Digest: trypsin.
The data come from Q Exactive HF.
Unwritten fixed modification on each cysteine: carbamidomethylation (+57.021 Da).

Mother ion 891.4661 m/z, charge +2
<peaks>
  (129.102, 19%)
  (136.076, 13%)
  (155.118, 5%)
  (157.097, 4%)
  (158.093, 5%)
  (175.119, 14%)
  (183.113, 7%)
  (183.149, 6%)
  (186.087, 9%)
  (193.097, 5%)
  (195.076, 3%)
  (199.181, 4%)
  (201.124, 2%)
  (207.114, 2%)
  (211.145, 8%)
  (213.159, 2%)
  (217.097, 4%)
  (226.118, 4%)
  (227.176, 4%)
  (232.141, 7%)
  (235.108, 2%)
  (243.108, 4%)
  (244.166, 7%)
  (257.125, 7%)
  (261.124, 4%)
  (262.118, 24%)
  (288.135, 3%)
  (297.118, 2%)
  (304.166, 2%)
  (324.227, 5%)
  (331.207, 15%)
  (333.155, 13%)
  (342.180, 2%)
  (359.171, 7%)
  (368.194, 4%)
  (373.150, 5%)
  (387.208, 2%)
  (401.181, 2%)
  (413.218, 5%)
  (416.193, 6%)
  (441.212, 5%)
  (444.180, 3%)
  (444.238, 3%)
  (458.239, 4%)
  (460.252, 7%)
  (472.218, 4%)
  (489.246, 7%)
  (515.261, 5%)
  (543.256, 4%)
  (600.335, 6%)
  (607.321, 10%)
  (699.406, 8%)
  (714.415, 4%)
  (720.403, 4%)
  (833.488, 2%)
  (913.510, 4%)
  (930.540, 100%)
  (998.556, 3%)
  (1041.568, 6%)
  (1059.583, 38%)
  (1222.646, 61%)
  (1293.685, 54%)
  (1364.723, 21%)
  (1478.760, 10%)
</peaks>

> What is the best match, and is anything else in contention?
GVFNAAYEPLLFEVGR
Confidence: 99%

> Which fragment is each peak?
a(2) 129.102
Imm-Y 136.076
b(2) 157.097
y(1)-NH3 158.093
y(1) 175.119
PL-CO internal 183.149
NA internal 186.087
LL-CO internal 199.181
AY-CO internal 207.114
PL internal 211.145
LL internal 227.176
y(2) 232.141
AY internal 235.108
NAA internal 257.125
FN internal 262.118
b(3) 304.166
PLL internal 324.227
y(3) 331.207
FNA internal 333.155
b(4)-NH3 401.181
y(4) 460.252
b(5)-NH3 472.218
b(5) 489.246
b(6)-NH3 543.256
y(5) 607.321
PLLFEV internal 699.406
y(6) 720.403
y(7) 833.488
y(8)-NH3 913.510
y(8) 930.540
y(9)-H2O 1041.568
y(9) 1059.583
y(10) 1222.646
y(11) 1293.685
y(12) 1364.723
y(13) 1478.760

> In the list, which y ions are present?
y1, y2, y3, y4, y5, y6, y7, y8, y9, y10, y11, y12 and y13.

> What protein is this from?
Adenosylmethionine-8-amino-7-oxononanoate aminotransferase (bioA, A0A1I7NS86, Hyphomicrobium facile), residues 151 to 166.